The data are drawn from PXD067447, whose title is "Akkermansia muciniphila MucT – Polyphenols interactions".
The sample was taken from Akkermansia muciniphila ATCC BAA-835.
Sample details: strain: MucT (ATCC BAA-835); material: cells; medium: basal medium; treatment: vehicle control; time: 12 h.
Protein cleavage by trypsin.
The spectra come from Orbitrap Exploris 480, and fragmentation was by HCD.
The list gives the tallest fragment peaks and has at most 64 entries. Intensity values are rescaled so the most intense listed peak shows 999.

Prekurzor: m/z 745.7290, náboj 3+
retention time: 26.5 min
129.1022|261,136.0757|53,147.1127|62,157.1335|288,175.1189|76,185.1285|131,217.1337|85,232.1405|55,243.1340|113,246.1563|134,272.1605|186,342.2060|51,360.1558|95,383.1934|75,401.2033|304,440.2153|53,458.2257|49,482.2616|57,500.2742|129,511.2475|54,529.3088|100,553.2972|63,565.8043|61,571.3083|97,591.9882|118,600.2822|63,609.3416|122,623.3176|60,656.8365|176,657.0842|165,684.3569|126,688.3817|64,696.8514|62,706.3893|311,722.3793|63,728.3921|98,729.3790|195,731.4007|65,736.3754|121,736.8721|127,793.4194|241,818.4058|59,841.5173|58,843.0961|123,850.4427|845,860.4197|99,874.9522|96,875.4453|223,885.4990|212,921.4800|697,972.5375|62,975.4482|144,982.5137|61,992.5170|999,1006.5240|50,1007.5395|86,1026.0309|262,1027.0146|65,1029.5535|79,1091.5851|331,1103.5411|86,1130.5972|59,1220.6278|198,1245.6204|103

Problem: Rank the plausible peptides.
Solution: ALSSKLLQYQKDMPEENIK (confidence 99%)

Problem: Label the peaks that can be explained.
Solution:
- y1-18, 129.1022
- imm. Y, 136.0757
- y1, 147.1127
- a2, 157.1335
- b2, 185.1285
- b3, 272.1605
- y17^3+, 684.3569
- b12^2+, 688.3817
- y6, 729.3790
- b14-18^2+, 793.4194
- y13^2+, 818.4058
- b8, 841.5173
- y7, 860.4197
- y14^2+, 874.9522
- y8, 975.4482
- y16^2+, 982.5137
- y17^2+, 1026.0309
- y9, 1103.5411